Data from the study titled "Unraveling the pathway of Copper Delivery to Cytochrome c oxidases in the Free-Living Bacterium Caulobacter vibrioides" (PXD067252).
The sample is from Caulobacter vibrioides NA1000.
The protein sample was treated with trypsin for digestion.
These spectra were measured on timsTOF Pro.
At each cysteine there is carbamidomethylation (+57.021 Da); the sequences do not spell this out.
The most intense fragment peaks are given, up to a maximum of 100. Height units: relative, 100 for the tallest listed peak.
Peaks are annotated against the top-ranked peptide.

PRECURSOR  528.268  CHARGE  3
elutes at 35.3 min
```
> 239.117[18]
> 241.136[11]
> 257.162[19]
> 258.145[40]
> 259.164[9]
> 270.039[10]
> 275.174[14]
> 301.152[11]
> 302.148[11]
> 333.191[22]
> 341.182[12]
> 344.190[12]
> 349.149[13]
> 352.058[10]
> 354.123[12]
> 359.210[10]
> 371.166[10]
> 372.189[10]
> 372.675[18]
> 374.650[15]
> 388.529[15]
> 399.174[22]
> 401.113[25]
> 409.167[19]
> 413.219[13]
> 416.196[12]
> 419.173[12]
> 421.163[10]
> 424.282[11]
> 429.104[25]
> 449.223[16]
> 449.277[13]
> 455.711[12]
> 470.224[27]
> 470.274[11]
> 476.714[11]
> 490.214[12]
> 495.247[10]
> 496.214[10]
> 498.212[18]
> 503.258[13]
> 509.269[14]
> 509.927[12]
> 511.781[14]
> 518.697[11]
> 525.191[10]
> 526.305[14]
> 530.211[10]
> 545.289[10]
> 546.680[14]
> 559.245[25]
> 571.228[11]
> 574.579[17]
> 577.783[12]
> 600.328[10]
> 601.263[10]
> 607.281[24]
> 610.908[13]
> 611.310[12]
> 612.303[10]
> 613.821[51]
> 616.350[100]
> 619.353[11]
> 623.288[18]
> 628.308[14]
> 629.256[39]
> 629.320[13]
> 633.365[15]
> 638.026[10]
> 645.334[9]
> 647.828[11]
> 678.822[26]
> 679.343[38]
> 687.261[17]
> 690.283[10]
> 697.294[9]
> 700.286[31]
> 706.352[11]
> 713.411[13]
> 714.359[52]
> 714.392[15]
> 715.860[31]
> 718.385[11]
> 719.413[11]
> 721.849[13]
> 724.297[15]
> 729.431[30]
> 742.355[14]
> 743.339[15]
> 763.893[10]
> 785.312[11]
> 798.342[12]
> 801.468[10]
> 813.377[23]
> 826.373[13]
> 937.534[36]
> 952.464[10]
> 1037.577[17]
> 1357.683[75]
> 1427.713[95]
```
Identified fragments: 275.174 -> y2 +QK, 616.350 -> y5 +PLM, 729.431 -> y6 +L, 937.534 -> y8 +HA, 613.821 -> y11++ +GMT, 1357.683 -> y12 +M, 679.343 -> y12++, 257.162 -> y2-H2O, 258.145 -> y2-NH3, 706.352 -> y13-NH3++
What it could be:
* GPAMGMTHALPLMQK (90%)
PTMs: none
Elemental formula: C68H115N19O18S3
Calculated monoisotopic mass: 1581.7830 Da
Backbone bonds with an ion: 6 of 14
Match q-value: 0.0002
Protein: D-xylose 1-dehydrogenase (CCNA_00092, A0A0H3C5X9)
Location: 116-130
Neutral mass: 1581.782 Da
Order taken from the database: G1-A3, G5-T7, H8-A9, P11-M13, Q14-K15